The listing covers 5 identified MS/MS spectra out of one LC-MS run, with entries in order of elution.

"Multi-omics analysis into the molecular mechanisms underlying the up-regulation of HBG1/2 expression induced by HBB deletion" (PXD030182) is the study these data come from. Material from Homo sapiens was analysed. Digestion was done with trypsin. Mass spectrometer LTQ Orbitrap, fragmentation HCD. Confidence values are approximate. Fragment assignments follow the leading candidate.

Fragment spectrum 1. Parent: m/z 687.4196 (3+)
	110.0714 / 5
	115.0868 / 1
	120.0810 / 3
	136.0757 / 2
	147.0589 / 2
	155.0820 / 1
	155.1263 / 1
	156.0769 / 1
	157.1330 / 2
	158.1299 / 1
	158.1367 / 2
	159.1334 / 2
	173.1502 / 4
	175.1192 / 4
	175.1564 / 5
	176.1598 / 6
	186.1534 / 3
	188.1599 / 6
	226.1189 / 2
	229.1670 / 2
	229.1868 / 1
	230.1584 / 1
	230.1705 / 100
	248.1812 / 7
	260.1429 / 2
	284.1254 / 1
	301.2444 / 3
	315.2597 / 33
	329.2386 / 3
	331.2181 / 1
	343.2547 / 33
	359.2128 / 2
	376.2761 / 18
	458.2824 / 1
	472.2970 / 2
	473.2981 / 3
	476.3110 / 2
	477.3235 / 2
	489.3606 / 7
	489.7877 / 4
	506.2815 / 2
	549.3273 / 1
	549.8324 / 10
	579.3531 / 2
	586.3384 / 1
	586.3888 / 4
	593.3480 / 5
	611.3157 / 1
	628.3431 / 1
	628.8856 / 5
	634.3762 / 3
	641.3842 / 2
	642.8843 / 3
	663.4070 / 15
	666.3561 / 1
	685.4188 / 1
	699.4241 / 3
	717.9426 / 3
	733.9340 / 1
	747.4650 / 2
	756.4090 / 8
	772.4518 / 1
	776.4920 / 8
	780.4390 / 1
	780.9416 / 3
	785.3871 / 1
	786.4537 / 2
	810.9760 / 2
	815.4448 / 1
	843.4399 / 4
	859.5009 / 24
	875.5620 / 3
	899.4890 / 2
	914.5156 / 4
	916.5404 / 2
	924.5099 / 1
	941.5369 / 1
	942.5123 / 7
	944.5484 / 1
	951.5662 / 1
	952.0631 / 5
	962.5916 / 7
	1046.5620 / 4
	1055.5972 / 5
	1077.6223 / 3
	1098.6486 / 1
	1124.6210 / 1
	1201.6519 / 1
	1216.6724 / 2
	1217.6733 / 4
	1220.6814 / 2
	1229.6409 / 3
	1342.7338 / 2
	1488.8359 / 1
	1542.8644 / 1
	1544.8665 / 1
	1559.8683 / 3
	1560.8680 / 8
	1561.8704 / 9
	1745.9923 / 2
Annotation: 376.2761: y1 | 489.3606: y2 | 663.4070: y3 | 776.4920: y4 | 875.5620: y5 | 962.5916: y6 | 1077.6223: y7 | 717.9426: y8++ | 810.9760: y10++ | 859.5009: y11++ | 343.2547: b1 | 1098.6486: b6 | 549.8324: b6++ | 593.3480: b7++ | 642.8843: b8++ | 699.4241: b9++ | 786.4537: b10++ | 315.2597: a1 | 284.1254: PGE internal | 641.3842: PGEK[+229.1629] internal | 756.4090: PGEK[+229.1629]D internal | 843.4399: PGEK[+229.1629]DS internal | 230.1705: intact tag
Candidates:
1. [+229.1629]-IPGEK[+229.1629]DSVIC[+71.0371]LK[+229.1629]: good, 90%
Species: Homo sapiens
Likely also present: (tmt)-VFASLPQVER (2+), giving 175.1192: y1 | 476.3110: b2 | 628.3431: y5 | 634.3762: b4 | 747.4650: b5 | 1046.5620: y9

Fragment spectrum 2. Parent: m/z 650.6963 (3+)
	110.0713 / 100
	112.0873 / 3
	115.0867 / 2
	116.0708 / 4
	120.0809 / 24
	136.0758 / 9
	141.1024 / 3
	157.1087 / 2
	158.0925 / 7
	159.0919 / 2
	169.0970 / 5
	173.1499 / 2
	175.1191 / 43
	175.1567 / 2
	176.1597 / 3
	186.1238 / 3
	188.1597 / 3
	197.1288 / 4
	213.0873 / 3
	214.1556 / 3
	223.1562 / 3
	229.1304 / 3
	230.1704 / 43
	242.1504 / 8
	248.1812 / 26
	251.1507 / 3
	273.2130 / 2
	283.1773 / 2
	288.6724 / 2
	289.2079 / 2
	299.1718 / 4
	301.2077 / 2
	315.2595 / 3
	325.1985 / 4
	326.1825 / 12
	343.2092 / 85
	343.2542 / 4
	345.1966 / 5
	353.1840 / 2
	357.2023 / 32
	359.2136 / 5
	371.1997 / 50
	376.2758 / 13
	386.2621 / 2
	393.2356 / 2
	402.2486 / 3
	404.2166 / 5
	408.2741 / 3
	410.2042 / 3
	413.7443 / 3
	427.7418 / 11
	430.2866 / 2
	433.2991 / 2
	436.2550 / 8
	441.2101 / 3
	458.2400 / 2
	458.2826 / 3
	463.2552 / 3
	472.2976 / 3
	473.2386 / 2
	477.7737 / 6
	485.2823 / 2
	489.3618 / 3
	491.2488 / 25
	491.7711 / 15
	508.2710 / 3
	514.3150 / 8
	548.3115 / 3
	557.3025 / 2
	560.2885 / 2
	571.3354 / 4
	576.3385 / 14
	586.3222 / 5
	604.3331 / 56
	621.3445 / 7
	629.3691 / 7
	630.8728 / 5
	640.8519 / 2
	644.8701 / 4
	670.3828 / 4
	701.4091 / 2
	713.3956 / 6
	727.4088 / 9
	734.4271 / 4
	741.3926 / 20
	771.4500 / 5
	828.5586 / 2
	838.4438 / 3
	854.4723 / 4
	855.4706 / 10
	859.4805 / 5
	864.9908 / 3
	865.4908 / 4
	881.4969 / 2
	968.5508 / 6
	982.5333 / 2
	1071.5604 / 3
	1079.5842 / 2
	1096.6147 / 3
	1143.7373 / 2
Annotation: 175.1191: y1 | 343.2092: y3 | 458.2400: y4 | 557.3025: y5 | 670.3828: y6 | 727.4088: y7 | 855.4706: y8 | 968.5508: y9 | 1096.6147: y10 | 404.2166: b1 | 491.2488: b2 | 604.3331: b3 | 741.3926: b4 | 371.1997: b4++ | 854.4723: b5 | 427.7418: b5++ | 982.5333: b6 | 491.7711: b6++ | 548.3115: b7++ | 640.8519: b9++ | 157.1087: y1-H2O | 158.0925: y1-NH3 | 229.1304: y2-NH3 | 325.1985: y3-H2O | 326.1825: y3-NH3 | 441.2101: y4-NH3 | 838.4438: y8-NH3 | 1079.5842: y10-NH3 | 473.2386: b2-H2O | 586.3222: b3-H2O | 463.2552: a2 | 576.3385: a3 | 713.3956: a4 | 141.1024: PA-CO internal | 169.0970: PA internal | 213.0873: DP internal | 214.1556: LQ-CO internal | 223.1562: IH-CO internal | 242.1504: LQ internal | 251.1507: IH internal | 299.1718: LQG internal | 110.0713: imm(H) | 112.0873: imm(R-NH3) | 230.1704: intact tag
Candidates:
1. [+229.1629]-C[+71.0371]SIHLQLQGLVDPAR: good, 90%
Species: Homo sapiens

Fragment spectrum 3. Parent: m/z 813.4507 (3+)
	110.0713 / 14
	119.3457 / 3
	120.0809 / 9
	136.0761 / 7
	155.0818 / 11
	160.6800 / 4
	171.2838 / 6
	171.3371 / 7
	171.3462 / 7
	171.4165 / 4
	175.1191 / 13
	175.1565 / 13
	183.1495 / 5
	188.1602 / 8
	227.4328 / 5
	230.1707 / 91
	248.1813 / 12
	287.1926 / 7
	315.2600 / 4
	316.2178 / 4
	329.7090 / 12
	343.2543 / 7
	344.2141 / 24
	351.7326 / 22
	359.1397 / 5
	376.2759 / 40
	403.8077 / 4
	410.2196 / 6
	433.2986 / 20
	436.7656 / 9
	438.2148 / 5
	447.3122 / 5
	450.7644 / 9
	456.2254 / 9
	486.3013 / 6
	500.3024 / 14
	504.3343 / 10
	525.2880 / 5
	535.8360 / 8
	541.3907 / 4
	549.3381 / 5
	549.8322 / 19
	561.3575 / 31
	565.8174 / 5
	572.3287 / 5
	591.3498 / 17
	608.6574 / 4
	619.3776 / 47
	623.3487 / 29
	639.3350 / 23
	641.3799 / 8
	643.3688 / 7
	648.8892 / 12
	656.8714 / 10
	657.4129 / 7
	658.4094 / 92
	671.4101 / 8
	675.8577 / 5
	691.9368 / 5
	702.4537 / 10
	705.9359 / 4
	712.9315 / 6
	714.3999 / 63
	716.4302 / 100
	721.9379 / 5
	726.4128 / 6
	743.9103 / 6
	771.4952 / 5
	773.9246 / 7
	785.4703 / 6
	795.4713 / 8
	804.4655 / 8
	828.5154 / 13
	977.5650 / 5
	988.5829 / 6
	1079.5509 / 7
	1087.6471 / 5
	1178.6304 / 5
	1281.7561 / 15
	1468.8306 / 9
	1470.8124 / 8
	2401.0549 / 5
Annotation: 376.2759: y1 | 433.2986: y2 | 504.3343: y3 | 561.3575: y4 | 658.4094: y5 | 329.7090: y5++ | 771.4952: y6 | 828.5154: y7 | 702.4537: b2 | 351.7326: b2++ | 675.8577: b7++ | 641.3799: y5-NH3 | 230.1707: intact tag
Candidates:
1. [+229.1629]-K[+229.1629]DC[+71.0371]EVVM[+15.9949]M[+15.9949]IGLPGAGK[+229.1629]: good, 90%
Species: Homo sapiens

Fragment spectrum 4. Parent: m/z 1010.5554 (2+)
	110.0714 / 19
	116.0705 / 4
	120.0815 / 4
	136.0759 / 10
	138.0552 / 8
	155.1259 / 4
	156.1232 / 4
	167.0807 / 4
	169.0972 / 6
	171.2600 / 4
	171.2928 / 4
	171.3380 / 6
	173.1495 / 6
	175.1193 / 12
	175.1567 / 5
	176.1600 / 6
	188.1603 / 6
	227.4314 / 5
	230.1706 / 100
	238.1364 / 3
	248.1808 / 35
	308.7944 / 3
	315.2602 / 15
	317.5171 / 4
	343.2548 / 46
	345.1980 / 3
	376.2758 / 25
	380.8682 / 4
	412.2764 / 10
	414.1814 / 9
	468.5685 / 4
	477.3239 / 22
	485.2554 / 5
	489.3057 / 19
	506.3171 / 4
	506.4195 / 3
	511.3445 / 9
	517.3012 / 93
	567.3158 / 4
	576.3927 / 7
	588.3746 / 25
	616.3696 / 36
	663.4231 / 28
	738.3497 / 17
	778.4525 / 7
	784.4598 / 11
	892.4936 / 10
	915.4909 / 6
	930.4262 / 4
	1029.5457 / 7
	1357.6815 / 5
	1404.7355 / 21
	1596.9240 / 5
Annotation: 376.2758: y1 | 477.3239: y2 | 576.3927: y3 | 663.4231: y4 | 778.4525: y5 | 892.4936: y6 | 1404.7355: y11 | 343.2548: b1 | 517.3012: b2 | 616.3696: b3 | 784.4598: b5 | 1029.5457: b7 | 1357.6815: b10 | 315.2602: a1 | 489.3057: a2 | 588.3746: a3 | 169.0972: PA internal | 414.1814: PAMN internal | 230.1706: intact tag
Candidates:
1. [+229.1629]-LC[+71.0371]VPAMNVNDSVTK[+229.1629]: good, 90%

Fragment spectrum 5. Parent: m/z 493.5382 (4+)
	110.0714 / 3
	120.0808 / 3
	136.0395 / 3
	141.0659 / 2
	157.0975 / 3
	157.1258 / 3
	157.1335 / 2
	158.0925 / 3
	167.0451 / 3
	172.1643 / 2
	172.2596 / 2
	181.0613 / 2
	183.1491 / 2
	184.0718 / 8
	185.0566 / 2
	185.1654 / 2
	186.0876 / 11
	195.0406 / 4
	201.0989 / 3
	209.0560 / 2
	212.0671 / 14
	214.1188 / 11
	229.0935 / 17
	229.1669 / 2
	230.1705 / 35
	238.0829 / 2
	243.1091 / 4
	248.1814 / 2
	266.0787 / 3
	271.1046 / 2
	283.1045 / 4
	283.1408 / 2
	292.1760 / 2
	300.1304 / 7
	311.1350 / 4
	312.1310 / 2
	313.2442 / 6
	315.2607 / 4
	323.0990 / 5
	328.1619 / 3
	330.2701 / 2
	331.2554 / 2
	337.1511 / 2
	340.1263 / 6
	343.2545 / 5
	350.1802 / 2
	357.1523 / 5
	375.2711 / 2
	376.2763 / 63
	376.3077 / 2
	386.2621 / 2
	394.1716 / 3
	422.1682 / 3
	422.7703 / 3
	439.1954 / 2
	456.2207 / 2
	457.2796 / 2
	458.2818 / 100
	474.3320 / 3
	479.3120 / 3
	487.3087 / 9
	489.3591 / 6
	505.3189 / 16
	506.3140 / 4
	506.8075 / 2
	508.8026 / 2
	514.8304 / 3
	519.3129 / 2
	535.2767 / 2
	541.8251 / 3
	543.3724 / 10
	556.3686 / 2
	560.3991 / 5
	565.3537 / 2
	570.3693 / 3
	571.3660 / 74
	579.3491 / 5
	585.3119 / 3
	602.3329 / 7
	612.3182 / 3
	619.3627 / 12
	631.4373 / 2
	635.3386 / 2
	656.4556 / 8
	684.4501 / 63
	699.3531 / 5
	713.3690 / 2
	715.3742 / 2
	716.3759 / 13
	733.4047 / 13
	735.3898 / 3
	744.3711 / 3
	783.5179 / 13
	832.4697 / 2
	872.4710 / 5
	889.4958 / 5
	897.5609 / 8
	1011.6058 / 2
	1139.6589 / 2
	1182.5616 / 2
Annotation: 376.2763: y1 | 505.3189: y2 | 619.3627: y3 | 733.4047: y4 | 832.4697: y5 | 889.4958: y6 | 343.2545: b1 | 458.2818: b2 | 571.3660: b3 | 684.4501: b4 | 783.5179: b5 | 897.5609: b6 | 1011.6058: b7 | 1139.6589: b9 | 487.3087: y2-H2O | 602.3329: y3-NH3 | 716.3759: y4-NH3 | 872.4710: y6-NH3 | 635.3386: y10-H2O++ | 315.2607: a1 | 543.3724: a3 | 656.4556: a4 | 157.0975: GV internal | 158.0925: NA-CO internal | 186.0876: NA internal | 201.0989: NN-CO internal | 214.1188: VN internal | 229.0935: NN internal | 243.1091: NAG internal | 300.1304: NNA internal | 328.1619: VNN internal | 357.1523: NNAG internal | 230.1705: intact tag
Candidates:
1. (tmt)-LDILVNNAGVNNEK(tmt): firm, 99%
Matched intensity: 73%
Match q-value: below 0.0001
Species: Homo sapiens